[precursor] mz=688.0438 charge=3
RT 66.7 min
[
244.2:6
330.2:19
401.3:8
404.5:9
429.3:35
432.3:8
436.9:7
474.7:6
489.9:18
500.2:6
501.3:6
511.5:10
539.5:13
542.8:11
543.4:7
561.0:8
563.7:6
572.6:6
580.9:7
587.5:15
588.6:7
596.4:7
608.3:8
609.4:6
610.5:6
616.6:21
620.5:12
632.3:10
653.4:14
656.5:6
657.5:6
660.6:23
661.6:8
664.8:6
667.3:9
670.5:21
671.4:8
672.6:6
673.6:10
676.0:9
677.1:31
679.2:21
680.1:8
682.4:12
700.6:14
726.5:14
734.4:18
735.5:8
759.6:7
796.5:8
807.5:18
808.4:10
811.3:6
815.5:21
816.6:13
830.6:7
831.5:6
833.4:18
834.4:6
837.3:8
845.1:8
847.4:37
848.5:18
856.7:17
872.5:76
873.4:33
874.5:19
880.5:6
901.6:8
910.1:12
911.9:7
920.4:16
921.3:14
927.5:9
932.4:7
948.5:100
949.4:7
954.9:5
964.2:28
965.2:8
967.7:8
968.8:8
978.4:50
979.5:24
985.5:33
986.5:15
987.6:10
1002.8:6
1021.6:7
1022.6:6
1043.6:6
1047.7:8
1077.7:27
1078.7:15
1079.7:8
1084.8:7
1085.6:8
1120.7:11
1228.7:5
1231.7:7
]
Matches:
1. RIDFSDIMVLGDINTKPK: very high
PTMs: none | Elemental formula: C91H152N24O28S | Mass error: +8.1 ppm | Share of listed intensity explained: 31% | Bonds covered: 7 of 17 | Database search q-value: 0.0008 | Cleavage: one end was not made by the enzyme | Residues whose order the peaks leave open: R1-D6, D12-K16, P17-K18
Ions assigned:
* 872.5 = y(8)
* 978.4 = b(8)
* 847.4 = b(7)
* 873.4 = y(8) iso1
* 985.5 = y(9)
* 979.5 = b(8) iso1
* 815.5 = y(7)
* 489.9 = b(8) 2+
* 848.5 = b(7) iso1
* 734.4 = b(6)
* 986.5 = y(9) iso1
* 816.6 = y(7) iso1
* 539.5 = b(9) 2+
* 910.1 = b(16) 2+
* 542.8 = y(10) 2+
* 735.5 = b(6) iso1
* 608.3 = y(11) 2+
* 1084.8 = y(10)
* 244.2 = y(2)
* 664.8 = y(12) 2+

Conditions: In terms of species, the sample is from Homo sapiens. Sample conditions: strain: Calu-3; material: lung epithelial cells. Cleavage enzyme: trypsin. Spectra were acquired by CID fragmentation; the instrument was LTQ Orbitrap Velos. Fragment m/z values are accurate only to about 0.5.